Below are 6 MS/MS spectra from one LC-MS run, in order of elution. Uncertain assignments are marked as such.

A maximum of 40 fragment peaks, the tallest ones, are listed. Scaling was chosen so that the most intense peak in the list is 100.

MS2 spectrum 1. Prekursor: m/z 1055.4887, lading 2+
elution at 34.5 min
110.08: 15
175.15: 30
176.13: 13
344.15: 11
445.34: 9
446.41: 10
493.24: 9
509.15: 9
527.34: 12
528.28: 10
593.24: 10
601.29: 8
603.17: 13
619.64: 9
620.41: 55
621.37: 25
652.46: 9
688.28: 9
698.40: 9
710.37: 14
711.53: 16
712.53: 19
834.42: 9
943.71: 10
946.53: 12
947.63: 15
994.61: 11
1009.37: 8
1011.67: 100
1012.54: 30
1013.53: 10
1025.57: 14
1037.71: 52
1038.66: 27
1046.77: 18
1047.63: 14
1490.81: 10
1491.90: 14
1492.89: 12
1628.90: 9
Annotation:
m/z 175.15: y1 +R
m/z 620.41: y6
m/z 946.53: y9 +LNV
m/z 1491.90: y14
m/z 1628.90: y15 +H
m/z 943.71: y18++ +AAN[+0.9840]
m/z 834.42: b8
m/z 1490.81: b14
m/z 601.29: b6-H2O
m/z 688.28: b7-H2O
m/z 1046.77: parent-H2O++
m/z 621.37: y6 13C
m/z 1492.89: y14 13C
Matches:
#1 HSAAN[+0.9840]HSQQSDLNVPGFSGR, probability 80%
#2 anything else, probability 20%

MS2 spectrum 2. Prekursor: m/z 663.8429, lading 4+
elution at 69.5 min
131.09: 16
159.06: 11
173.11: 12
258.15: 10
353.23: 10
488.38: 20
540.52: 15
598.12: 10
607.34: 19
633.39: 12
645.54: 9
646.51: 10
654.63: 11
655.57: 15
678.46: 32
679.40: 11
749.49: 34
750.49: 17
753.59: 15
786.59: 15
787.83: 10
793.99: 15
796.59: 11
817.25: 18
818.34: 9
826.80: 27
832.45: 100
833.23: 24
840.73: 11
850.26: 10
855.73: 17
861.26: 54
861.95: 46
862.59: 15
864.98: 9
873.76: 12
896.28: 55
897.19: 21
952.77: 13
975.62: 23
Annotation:
m/z 607.34: y5
m/z 678.46: y6 +A
m/z 749.49: y7 +A
m/z 862.59: y8 +L
m/z 861.26: y22+++
m/z 159.06: b2 +AS
m/z 786.59: b7
m/z 896.28: b15++
m/z 952.77: b16++ +L
m/z 131.09: a2
m/z 679.40: y6 13C
m/z 750.49: y7 13C
Matches:
#1 ASN[+0.9840]DRLQIQLQHEQQLAANFAQK, probability 60%
#2 ASNDRLQ[+0.9840]IQLQHEQQLAANFAQK, probability 15%
#3 anything else, probability 25%
The fragments leave the site open.

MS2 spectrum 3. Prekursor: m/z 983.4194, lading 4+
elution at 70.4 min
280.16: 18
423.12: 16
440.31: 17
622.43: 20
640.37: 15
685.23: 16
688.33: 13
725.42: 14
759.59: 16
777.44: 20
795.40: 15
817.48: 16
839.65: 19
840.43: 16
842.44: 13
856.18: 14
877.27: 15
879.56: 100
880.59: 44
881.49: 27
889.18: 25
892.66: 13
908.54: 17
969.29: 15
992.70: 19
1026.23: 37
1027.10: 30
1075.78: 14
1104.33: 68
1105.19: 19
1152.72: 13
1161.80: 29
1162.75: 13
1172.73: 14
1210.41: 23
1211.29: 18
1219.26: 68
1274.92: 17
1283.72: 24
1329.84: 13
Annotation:
m/z 622.43: y6
m/z 879.56: y8 +PC[+57.0215]
m/z 440.31: y8++
m/z 992.70: y9 +I
m/z 839.65: y15++
m/z 889.18: y16++ +V
m/z 969.29: y17++ +C[+57.0215]
m/z 1026.23: y18++ +N
m/z 1075.78: y19++ +V
m/z 1104.33: y20++ +G
m/z 1161.80: y21++ +N[+0.9840]
m/z 856.18: y23+++ +EN
m/z 423.12: b3 +C[+57.0215]FD
m/z 795.40: b7
m/z 908.54: b8 +L
m/z 1152.72: y21-H2O++
m/z 777.44: b7-H2O
m/z 280.16: a2
m/z 880.59: y8 13C
Matches:
#1 C[+57.0215]FDTASLLESNQENN[+0.9840]GVNC[+57.0215]VDDC[+57.0215]GHTIPC[+57.0215]PGGVHR, probability 30%
#2 C[+57.0215]FDTASLLESNQENNGVN[+0.9840]C[+57.0215]VDDC[+57.0215]GHTIPC[+57.0215]PGGVHR, probability 15%
#3 anything else, probability 55%
The fragments leave the site open.

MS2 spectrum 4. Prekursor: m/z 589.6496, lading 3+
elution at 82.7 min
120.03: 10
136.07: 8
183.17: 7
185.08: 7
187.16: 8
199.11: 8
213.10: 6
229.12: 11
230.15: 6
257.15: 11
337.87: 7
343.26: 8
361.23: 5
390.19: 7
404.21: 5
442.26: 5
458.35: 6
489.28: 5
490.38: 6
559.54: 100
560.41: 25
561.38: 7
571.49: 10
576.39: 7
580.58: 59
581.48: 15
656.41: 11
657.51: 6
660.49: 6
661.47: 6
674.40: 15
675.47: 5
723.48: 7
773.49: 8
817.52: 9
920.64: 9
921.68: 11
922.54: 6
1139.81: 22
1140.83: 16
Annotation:
m/z 390.19: y3 +GWK
m/z 489.28: y4 +V
m/z 576.39: y5 +S
m/z 442.26: b4
m/z 199.11: a2
m/z 120.03: Imm-F
Matches:
#1 ILTNGLQGM[+15.9949]VFSVGWK at M+1, probability 65%
#2 anything else, probability 35%

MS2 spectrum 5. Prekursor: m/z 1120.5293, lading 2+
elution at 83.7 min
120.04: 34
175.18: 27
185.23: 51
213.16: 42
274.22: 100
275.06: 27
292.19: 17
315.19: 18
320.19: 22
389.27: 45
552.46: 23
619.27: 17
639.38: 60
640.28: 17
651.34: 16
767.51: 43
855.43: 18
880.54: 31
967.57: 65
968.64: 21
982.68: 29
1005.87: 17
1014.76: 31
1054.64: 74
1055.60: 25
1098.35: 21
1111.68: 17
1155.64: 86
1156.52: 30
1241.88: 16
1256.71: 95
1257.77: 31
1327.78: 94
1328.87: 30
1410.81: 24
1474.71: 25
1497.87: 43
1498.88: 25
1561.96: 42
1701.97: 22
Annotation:
m/z 175.18: y1 +R
m/z 274.22: y2 +V
m/z 389.27: y3 +D
m/z 552.46: y4 +Y
m/z 639.38: y5 +S
m/z 767.51: y6 +Q
m/z 880.54: y7 +L
m/z 967.57: y8 +S
m/z 1054.64: y9 +S
m/z 1155.64: y10 +T
m/z 1256.71: y11 +T
m/z 1327.78: y12 +A
m/z 1474.71: y13 +M[+15.9949]
m/z 1561.96: y14 +S
m/z 1014.76: y18++
m/z 213.16: b2 +LV
m/z 185.23: a2
m/z 651.34: a6
m/z 1111.68: parent-H2O++
m/z 120.04: Imm-F
m/z 640.28: y5 13C
m/z 968.64: y8 13C
m/z 1055.60: y9 13C
m/z 1156.52: y10 13C
m/z 1257.77: y11 13C
m/z 1328.87: y12 13C
Matches:
#1 LVFN[+0.9840]GFSM[+15.9949]ATTSSLQSYDVR, probability 99%

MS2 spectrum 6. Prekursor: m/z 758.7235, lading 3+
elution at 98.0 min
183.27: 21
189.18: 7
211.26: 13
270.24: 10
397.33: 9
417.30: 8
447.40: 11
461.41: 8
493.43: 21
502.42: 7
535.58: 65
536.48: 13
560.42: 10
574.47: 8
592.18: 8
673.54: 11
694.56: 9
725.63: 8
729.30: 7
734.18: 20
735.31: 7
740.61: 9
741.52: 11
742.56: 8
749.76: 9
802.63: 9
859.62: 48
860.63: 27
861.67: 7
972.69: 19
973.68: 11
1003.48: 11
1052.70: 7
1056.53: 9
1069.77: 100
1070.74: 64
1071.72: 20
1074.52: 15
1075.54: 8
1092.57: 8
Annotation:
m/z 447.40: y4
m/z 560.42: y5 +L
m/z 673.54: y6 +L
m/z 802.63: y7 +E
m/z 859.62: y8 +G
m/z 972.69: y9 +L
m/z 1069.77: y10 +P
m/z 535.58: y10++
m/z 592.18: y11++ +L
m/z 189.18: b2 +ST
m/z 417.30: b4 +VE
m/z 1052.70: y10-NH3
m/z 270.24: b3-H2O
m/z 1003.48: b10-NH3
m/z 1074.52: b11-NH3
m/z 860.63: y8 13C
m/z 973.68: y9 13C
m/z 1070.74: y10 13C
m/z 1075.54: b11-NH3 13C
Matches:
#1 STVENGEDTSALPLGELLNSVK at M+1, probability 85%
#2 anything else, probability 15%

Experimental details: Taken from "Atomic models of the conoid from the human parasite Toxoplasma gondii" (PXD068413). Sample organism: Toxoplasma gondii. The enzyme used for digestion was trypsin. For these measurements the instrument was Orbitrap Eclipse. The fragment scans are low resolution (about ±0.5 m/z).